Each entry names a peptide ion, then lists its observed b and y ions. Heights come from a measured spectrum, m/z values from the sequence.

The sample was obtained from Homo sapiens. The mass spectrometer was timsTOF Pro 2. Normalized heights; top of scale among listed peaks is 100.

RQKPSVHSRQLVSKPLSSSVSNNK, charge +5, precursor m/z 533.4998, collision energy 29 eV
348.71	81	b_6²⁺
375.20	55	y_3
413.26	33	b_3
462.23	58	y_4
516.77	14	y_10²⁺
561.30	65	y_5
597.35	50	b_5
624.33	87	y_12²⁺
648.33	52	y_6
659.38	40	b_11²⁺
696.42	13	b_6
708.91	55	b_12²⁺
735.36	100	y_7
752.43	53	b_13²⁺
816.48	43	b_14²⁺
822.40	36	y_8
833.47	66	b_7
865.00	60	b_15²⁺
935.48	71	y_9
1032.53	29	y_10

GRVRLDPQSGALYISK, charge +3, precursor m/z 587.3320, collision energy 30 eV
234.14	37	y_2
347.23	4	y_3
349.21	100	b_6²⁺
419.74	42	y_8²⁺
483.77	39	y_9²⁺
569.31	49	b_11²⁺
625.85	32	b_12²⁺
697.41	24	b_6
707.38	38	b_13²⁺
751.43	53	y_7
763.93	62	b_14²⁺
807.44	57	b_15²⁺
838.47	19	y_8
1063.58	22	y_10
1178.61	3	y_11

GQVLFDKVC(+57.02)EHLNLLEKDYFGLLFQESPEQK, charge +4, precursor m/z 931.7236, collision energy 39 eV
285.16	45	b_3
423.20	100	y_7²⁺
501.27	79	y_4
588.30	36	y_5
713.86	63	b_12²⁺
717.34	38	y_6
845.40	62	y_7
948.49	36	b_16²⁺
992.47	63	y_8
1047.53	35	b_9
1092.56	54	y_18²⁺
1105.55	32	y_9
1149.59	36	y_19²⁺
1151.58	48	b_19²⁺
1218.64	26	y_10
1225.11	39	b_20²⁺
1253.63	40	b_21²⁺

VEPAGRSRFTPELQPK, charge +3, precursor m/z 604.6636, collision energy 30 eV
244.17	56	y_2
427.24	37	b_8²⁺
500.77	57	b_9²⁺
664.34	76	b_12²⁺
708.39	72	y_12²⁺
711.40	57	y_6
720.88	55	b_13²⁺
743.91	71	y_13²⁺
784.91	100	b_14²⁺
792.44	88	y_14²⁺
833.44	65	b_15²⁺
856.96	16	y_15²⁺

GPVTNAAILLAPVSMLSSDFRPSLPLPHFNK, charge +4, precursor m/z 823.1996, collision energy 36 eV
254.15	21	b_3
261.16	11	y_2
355.20	15	b_4
408.22	26	y_3
469.24	11	b_5
540.28	13	b_6
611.31	18	b_7
642.34	19	y_5
724.40	100	b_8
726.91	23	y_12²⁺
755.42	2	y_6
784.42	50	y_13²⁺
827.94	19	y_14²⁺
837.48	50	b_9
852.47	23	y_7
871.45	47	y_15²⁺
928.00	6	y_16²⁺
950.57	19	b_10
993.52	24	y_17²⁺
1021.60	41	b_11
1037.03	41	y_18²⁺
1086.57	26	y_19²⁺
1135.09	50	y_20²⁺
1149.64	11	y_10
1170.61	28	y_21²⁺
1217.73	10	b_13
1219.66	6	b_24²⁺
1227.15	22	y_22²⁺
1283.70	18	y_23²⁺
1304.76	8	b_14
1305.74	10	y_11
1435.80	10	b_15

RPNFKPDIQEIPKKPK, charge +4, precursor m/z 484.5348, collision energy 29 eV
244.17	70	y_2
254.16	30	b_2
299.21	85	y_5²⁺
368.20	67	b_3
372.26	69	y_3
428.23	74	b_7²⁺
484.30	67	y_8²⁺
484.77	83	b_8²⁺
500.36	45	y_4
515.27	100	b_4
540.84	71	y_9²⁺
548.80	65	b_9²⁺
597.41	76	y_5
598.36	69	y_10²⁺
613.32	45	b_10²⁺
643.37	92	b_5
646.88	36	y_11²⁺
669.86	41	b_11²⁺
710.49	49	y_6
718.39	65	b_12²⁺
784.46	26	y_13²⁺
839.53	48	y_7
841.49	20	y_14²⁺
846.48	58	b_14²⁺
855.45	26	b_7
967.59	19	y_8
968.53	49	b_8
1080.68	46	y_9
1195.70	54	y_10
1225.63	25	b_10
1338.72	35	b_11

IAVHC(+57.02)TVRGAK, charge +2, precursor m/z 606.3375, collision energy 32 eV
421.26	57	b_4
431.27	76	y_4
530.34	43	y_5
581.29	100	b_5
631.39	93	y_6
682.33	67	b_6
781.40	66	b_7
791.42	100	y_7
928.48	56	y_8
937.50	61	b_8
1027.55	52	y_9
1065.56	41	b_10
1098.58	34	y_10